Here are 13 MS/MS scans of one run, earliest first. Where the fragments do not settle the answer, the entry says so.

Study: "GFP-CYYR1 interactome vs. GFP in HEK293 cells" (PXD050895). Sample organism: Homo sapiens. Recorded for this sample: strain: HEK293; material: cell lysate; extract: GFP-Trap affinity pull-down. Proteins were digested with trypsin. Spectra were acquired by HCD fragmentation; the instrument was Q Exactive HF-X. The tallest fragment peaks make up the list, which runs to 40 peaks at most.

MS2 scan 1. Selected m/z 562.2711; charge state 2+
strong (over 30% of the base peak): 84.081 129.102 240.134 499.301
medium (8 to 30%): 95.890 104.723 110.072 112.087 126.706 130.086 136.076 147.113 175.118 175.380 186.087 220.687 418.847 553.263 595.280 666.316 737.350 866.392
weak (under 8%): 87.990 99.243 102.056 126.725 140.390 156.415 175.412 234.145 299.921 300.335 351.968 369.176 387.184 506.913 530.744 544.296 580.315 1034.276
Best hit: no peptide assigned
Neutral mass: 1122.528 Da

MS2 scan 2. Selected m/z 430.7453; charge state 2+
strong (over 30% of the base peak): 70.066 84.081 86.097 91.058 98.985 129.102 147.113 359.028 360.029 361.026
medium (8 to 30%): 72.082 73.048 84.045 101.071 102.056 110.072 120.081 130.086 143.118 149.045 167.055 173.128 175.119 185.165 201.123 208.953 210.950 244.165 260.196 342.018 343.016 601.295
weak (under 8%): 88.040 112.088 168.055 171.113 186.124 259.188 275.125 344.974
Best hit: unidentified
Neutral mass: 859.476 Da

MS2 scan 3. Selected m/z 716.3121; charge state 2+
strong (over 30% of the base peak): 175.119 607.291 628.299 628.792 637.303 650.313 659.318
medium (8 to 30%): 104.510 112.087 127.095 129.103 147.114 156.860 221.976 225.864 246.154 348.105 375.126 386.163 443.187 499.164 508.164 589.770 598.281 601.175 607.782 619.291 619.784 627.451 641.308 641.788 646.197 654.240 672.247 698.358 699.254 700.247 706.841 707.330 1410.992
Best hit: unknown
Neutral mass: 1430.610 Da

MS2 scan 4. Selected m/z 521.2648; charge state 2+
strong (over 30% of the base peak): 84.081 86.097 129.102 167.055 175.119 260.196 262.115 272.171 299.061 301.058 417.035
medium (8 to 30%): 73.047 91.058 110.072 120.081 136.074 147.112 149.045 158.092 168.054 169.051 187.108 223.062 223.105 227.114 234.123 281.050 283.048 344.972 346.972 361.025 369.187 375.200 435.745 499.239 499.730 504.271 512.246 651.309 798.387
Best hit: unidentified
Neutral mass: 1040.515 Da

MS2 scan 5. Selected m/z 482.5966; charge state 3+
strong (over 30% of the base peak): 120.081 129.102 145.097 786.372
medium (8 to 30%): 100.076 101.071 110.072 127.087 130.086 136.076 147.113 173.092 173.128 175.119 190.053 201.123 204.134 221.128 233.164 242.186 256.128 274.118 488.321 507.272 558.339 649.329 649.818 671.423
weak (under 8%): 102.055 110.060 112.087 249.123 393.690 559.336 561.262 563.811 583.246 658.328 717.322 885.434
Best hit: unidentified
Neutral mass: 1444.768 Da

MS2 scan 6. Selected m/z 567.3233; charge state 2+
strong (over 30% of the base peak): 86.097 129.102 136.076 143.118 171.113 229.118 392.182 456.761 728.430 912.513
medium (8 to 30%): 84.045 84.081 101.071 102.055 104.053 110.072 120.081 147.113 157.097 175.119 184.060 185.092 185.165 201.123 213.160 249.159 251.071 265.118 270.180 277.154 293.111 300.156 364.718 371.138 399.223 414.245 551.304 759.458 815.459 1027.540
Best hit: TSSVVTLEVAK - low, 45%
Neutral mass: 1132.632 Da
Annotated peaks: imm. E-H2O at 84.045; imm. K-NH3 at 84.081; imm. L/I at 86.097; imm. E at 102.055; y1-H2O at 129.102; y1 at 147.113; y2-NH3 at 201.123; y7 at 759.458
Probable co-eluting peptide: VAVEYLDPSPEVQKK, 3+, precursor 567.97. Ions: b2 at 171.113; b3 at 270.180; b4 at 399.223; y6 at 728.430; y7 at 815.459; y8 at 912.513; y9 at 1027.540

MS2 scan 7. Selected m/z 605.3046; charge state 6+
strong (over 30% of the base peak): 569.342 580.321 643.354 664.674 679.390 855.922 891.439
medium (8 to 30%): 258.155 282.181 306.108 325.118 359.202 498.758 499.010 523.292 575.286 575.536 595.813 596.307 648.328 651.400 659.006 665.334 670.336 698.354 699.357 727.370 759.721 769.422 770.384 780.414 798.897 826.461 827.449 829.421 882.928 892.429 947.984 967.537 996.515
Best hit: no reliable match
Neutral mass: 3625.784 Da

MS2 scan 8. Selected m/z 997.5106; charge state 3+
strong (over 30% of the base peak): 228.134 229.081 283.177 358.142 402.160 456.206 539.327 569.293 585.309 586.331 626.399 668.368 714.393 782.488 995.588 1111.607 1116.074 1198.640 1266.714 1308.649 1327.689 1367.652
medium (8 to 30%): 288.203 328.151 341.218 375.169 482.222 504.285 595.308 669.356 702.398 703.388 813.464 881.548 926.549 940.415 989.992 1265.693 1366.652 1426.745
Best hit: unknown
Neutral mass: 2989.510 Da

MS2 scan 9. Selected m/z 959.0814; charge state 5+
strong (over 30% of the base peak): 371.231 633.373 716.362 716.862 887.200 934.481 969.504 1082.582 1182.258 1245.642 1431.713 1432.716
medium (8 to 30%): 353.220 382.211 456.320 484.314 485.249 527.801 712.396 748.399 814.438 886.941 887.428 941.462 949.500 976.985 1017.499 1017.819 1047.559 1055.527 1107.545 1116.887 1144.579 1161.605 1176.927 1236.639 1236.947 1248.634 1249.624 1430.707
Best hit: unassigned
Neutral mass: 4790.371 Da

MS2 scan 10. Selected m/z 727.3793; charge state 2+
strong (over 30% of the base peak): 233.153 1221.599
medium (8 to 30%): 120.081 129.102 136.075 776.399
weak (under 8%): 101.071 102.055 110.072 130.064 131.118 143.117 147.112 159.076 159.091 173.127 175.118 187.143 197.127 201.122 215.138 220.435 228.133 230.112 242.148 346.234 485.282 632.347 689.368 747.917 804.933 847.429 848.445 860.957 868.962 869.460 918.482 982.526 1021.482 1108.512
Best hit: no reliable match
Neutral mass: 1452.744 Da

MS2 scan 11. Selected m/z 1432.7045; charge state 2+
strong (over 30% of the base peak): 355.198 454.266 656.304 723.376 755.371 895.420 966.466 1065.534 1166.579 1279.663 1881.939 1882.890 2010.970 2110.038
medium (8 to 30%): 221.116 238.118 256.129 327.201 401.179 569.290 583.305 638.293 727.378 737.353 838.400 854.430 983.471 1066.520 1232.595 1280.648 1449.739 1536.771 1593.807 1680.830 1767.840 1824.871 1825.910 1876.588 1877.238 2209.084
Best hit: unknown
Neutral mass: 2863.394 Da

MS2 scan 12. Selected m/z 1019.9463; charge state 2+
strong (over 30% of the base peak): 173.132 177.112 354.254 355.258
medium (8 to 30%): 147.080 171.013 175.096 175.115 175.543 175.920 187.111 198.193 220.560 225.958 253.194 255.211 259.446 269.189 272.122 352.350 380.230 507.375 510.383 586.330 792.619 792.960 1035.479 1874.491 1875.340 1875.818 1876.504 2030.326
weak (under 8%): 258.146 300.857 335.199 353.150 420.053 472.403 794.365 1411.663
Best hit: no peptide assigned
Neutral mass: 2037.878 Da

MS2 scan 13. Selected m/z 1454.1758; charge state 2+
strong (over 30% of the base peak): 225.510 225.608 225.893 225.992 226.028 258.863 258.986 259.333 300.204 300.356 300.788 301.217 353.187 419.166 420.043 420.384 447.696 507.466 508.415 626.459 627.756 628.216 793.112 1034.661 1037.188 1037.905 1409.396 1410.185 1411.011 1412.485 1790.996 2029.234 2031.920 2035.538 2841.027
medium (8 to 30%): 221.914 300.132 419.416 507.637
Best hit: unassigned
Neutral mass: 2906.337 Da